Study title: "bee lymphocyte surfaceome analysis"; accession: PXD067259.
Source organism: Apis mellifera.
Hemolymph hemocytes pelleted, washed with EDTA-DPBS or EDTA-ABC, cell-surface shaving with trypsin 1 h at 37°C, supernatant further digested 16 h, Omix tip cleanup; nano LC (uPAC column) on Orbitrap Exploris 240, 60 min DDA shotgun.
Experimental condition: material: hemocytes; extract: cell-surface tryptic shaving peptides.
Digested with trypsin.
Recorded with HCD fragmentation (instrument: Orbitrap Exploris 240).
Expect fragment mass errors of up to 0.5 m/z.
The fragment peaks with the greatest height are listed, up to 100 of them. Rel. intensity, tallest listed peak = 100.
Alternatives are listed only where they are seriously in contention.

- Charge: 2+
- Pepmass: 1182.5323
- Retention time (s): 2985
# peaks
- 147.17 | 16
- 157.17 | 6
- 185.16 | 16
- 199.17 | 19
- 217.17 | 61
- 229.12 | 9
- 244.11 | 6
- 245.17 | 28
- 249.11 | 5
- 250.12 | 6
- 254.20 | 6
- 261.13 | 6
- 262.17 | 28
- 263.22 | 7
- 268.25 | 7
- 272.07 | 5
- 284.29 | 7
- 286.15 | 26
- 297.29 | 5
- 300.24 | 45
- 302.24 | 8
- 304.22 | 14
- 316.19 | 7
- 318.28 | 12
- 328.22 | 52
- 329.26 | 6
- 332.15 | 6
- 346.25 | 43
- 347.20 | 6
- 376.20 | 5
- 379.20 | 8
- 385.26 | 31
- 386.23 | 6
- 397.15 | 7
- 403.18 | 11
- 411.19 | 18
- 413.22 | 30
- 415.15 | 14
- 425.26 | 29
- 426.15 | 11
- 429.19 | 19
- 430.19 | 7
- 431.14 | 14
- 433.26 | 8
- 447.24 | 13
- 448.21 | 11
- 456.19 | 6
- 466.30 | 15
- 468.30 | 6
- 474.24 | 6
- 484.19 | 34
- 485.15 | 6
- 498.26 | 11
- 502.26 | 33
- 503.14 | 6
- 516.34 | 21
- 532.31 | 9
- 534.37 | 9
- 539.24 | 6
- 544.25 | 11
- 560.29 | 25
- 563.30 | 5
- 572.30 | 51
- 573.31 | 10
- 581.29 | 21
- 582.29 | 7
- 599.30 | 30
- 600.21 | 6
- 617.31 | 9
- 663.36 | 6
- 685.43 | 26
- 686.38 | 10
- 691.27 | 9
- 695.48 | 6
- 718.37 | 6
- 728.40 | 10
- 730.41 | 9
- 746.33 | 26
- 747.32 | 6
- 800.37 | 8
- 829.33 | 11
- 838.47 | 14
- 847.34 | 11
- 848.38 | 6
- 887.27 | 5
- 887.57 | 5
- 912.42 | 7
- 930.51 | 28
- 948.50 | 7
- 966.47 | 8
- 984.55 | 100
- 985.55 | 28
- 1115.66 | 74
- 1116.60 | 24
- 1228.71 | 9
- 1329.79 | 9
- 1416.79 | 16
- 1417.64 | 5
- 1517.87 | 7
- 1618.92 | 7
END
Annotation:
ion	m/z
y1	147.17
y2	262.17
y3	425.26
y4	572.30
y5	685.43
y6	800.37
y7	887.57
y8	984.55
y9	1115.66
y10	1228.71
y11	1329.79
y12	1416.79
y13	1517.87
y14	1618.92
b2	199.17
b3	286.15
b4	415.15
b5	502.26
b6	599.30
b7	746.33
b8	847.34
b9	948.50
y2-H2O	244.11
y2-NH3	245.17
b3-H2O	268.25
b4-H2O	397.15
b5-H2O	484.19
b6-H2O	581.29
b7-H2O	728.40
b8-H2O	829.33
b9-H2O	930.51
a5	474.24
a7	718.37
y8-H2O or y17-H2O++	966.47
y3 isotope	426.15
b5 isotope	503.14
y4 isotope	573.31
b6 isotope	600.21
y5 isotope	686.38
b7 isotope	747.32
b8 isotope	848.38
y8 isotope	985.55
y9 isotope	1116.60
y12 isotope	1417.64
Proposed peptide: (pyro)-QSSESPFTTSTIMPSDIFYDK
Probability correct: 99%
Modifications: cyclisation to pyroglutamate on the N-terminus
Share of listed intensity explained: 54%
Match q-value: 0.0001
Protein match: Hexamerin 70c (Hex70c, A0A8U1C2Y4)
Taxon: Apis mellifera
Precursor neutral mass: 2363.050 Da
Residues whose order the peaks leave open: Q1-S2